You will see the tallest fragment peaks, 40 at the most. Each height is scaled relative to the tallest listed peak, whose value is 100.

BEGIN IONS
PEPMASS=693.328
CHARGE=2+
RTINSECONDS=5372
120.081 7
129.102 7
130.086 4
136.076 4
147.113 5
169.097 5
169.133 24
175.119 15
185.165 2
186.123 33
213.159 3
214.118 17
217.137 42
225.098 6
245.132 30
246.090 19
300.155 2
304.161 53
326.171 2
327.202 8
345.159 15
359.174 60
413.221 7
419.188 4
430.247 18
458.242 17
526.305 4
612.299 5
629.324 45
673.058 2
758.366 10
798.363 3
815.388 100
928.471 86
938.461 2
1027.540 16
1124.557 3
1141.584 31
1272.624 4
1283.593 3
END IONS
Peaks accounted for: -
Hits: unidentified
Precursor neutral mass: 1384.641 Da

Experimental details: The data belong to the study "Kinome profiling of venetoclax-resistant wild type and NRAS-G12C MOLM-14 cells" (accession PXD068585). The sample was obtained from Homo sapiens. Sample details: strain: MOLM-14; material: cells; genotype: NRAS G12C; extract: multiplexed kinase inhibitor bead enrichment. Digestion: trypsin. Peptides were fragmented with HCD and the spectra were recorded on Q Exactive HF.